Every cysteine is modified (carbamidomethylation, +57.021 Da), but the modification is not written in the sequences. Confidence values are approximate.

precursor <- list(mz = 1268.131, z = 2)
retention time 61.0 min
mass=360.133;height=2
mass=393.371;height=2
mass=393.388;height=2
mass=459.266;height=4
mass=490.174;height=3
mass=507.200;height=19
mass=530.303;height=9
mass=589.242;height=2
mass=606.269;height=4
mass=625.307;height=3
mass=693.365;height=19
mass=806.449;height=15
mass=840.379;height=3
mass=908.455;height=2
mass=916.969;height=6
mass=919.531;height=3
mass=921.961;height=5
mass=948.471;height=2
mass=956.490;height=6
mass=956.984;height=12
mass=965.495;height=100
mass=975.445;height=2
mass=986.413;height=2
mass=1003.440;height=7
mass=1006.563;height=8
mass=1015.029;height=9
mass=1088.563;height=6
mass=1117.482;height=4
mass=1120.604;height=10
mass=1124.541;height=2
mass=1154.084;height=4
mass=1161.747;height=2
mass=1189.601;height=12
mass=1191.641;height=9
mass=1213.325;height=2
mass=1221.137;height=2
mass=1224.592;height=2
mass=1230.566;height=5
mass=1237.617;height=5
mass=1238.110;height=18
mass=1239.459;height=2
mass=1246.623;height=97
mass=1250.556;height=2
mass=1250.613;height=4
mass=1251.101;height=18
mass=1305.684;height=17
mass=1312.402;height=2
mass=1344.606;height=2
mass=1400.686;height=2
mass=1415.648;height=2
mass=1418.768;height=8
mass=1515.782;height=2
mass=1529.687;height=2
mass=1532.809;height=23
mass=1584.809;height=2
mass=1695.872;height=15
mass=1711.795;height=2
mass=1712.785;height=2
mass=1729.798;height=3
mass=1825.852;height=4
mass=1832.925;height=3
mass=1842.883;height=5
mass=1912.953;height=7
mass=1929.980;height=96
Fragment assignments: 360.133 (b3), 459.266 (y4), 490.174 (b4-NH3), 507.200 (b4), 530.303 (y5), 589.242 (b5-NH3), 606.269 (b5), 625.307 (internal-PHYNL), 693.365 (y6), 806.449 (y7), 840.379 (b7), 908.455 (y16-NH3++), 916.969 (y16++), 919.531 (y8), 956.490 (y17-H2O++), 956.984 (y17-NH3++), 965.495 (y17++), 975.445 (a8), 986.413 (b8-NH3), 1003.440 (b8), 1006.563 (y9), 1015.029 (y18++), 1088.563 (y19++), 1117.482 (b9), 1120.604 (y10), 1154.084 (y20++), 1189.601 (y21++), 1191.641 (y11), 1230.566 (b10), 1305.684 (y12), 1344.606 (b11), 1415.648 (b12), 1418.768 (y13), 1515.782 (y14-NH3), 1529.687 (b13), 1532.809 (y14), 1695.872 (y15), 1711.795 (b15-H2O), 1712.785 (b15-NH3), 1729.798 (b15), 1825.852 (b16-NH3), 1832.925 (y16), 1842.883 (b16), 1912.953 (y17-NH3), 1929.980 (y17)
Top hit: (+43.01)-NAMFVPHYNLNANSIIYALNGR (about even, 50%)
Observed mass: 2534.247 Da

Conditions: Protein digestion was performed with trypsin. Instrument: LTQ Orbitrap, CID.